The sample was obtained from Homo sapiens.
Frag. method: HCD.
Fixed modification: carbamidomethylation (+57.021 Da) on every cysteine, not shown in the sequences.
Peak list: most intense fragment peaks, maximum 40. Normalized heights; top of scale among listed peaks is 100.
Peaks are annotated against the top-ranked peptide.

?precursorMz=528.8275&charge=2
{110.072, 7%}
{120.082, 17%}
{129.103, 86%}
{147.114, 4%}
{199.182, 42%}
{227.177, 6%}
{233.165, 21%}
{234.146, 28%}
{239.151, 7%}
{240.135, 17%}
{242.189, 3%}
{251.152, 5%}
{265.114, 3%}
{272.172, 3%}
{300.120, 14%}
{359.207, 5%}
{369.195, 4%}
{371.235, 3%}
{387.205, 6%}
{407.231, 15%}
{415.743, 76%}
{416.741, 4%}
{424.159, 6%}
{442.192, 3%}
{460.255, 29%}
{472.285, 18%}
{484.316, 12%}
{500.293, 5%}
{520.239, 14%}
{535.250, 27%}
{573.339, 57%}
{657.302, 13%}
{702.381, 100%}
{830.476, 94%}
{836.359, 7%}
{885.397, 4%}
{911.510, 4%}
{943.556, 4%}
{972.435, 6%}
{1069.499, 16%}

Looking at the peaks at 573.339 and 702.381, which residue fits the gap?
Spacing 129.042 -> glutamate (E), residue mass 129.043.

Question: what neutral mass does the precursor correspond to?
The expression (m/z − 1.00728) × 2 evaluates to 1055.640 Da.

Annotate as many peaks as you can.
y2 (272.17), y3 (359.21), y4 (460.26), y5 (573.34), y6 (702.38), y7 (830.48), y7(2+) (415.74), y8 (943.56), y8(2+) (472.29), b2 (227.18), b4 (484.32), y7-NH3(2+) (407.23), b4-NH3(2+) (234.15), a2 (199.18), internal-IK (242.19)

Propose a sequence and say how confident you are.
IIKELTSPR
Probability: 99%